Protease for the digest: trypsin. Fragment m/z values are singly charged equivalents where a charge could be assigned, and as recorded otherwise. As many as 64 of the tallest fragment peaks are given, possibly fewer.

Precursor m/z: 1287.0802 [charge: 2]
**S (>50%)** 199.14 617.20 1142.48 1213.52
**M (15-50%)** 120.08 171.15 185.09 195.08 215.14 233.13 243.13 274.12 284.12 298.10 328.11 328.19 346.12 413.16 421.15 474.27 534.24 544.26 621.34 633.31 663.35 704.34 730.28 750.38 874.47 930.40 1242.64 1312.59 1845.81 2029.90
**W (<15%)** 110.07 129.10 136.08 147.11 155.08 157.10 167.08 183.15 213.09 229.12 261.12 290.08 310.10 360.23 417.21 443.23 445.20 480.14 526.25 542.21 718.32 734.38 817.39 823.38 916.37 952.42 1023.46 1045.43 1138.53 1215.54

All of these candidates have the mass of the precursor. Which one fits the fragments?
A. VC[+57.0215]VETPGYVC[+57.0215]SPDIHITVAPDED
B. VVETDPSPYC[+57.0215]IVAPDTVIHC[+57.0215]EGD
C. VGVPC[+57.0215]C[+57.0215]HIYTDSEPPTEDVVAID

VVETDPSPYC[+57.0215]IVAPDTVIHC[+57.0215]EGD (B).

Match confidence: 99%
Fragment assignments: [(480.14, "y4"), (617.20, "y5"), (730.28, "y6"), (930.40, "y8"), (1045.43, "y9"), (1142.48, "y10"), (1213.52, "y11"), (1312.59, "y12"), (1845.81, "y16"), (2029.90, "y18"), (199.14, "b2"), (328.19, "b3"), (544.26, "b5"), (526.25, "b5-H2O"), (171.15, "a2"), (157.10, "internal PS-CO"), (167.08, "internal PS-H2O"), (185.09, "internal PS"), (213.09, "internal DP"), (229.12, "internal VE"), (233.13, "internal PY-CO"), (261.12, "internal PY"), (284.12, "internal APD"), (290.08, "internal C[+57.0215]E"), (298.10, "internal HC[+57.0215]"), (328.11, "internal ETD-H2O"), (346.12, "internal ETD"), (421.15, "internal PYC[+57.0215]"), (534.24, "internal PYC[+57.0215]I"), (633.31, "internal PYC[+57.0215]IV"), (663.35, "internal PDTVIH"), (704.34, "internal PYC[+57.0215]IVA"), (718.32, "internal PSPYC[+57.0215]I"), (110.07, "immonium H"), (136.08, "immonium Y")]